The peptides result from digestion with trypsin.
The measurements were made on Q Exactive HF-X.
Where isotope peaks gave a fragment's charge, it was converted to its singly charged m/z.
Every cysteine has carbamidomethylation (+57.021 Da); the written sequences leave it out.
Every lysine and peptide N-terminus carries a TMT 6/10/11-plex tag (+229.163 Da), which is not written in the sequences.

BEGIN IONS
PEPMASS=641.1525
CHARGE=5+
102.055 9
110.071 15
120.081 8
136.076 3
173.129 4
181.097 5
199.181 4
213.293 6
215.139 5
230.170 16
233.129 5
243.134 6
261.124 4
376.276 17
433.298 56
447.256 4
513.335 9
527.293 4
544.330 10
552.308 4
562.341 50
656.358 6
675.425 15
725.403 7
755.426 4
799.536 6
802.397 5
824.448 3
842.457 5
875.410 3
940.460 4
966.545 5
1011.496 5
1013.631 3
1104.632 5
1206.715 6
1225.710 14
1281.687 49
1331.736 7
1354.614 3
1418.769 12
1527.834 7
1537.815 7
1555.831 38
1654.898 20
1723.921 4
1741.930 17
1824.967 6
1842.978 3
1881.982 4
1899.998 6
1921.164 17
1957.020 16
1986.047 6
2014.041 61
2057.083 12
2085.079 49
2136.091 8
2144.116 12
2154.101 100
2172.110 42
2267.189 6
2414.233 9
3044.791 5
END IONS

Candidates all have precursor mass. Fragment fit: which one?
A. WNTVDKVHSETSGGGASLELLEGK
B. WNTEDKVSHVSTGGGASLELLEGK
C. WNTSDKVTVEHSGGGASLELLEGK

The answer is B, WNTEDKVSHVSTGGGASLELLEGK. The matched b and y ions number 13 for A, 18 for B and 11 for C.

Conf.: 0.99
Matched peaks: 376.276 (y1), 433.298 (y2), 562.341 (y3), 675.425 (y4), 875.410 (b5), 1331.736 (b7), 1418.769 (b8), 1555.831 (b9), 1654.898 (b10), 552.308 (b10³⁺), 1741.930 (b11), 1842.978 (b12), 1899.998 (b13), 1957.020 (b14), 2014.041 (b15), 2085.079 (b16), 2172.110 (b17), 2414.233 (b19), 544.330 (y3-H2O), 1537.815 (b9-H2O), 1723.921 (b11-H2O), 1824.967 (b12-H2O), 1881.982 (b13-H2O), 2154.101 (b17-H2O), 2267.189 (b18-H2O), 1527.834 (a9), 1986.047 (a15), 2057.083 (a16), 2144.116 (a17), 215.139 (internal-LE-CO), 243.134 (internal-LE), 102.055 (E immonium), 110.071 (H immonium), 230.170 (whole tag)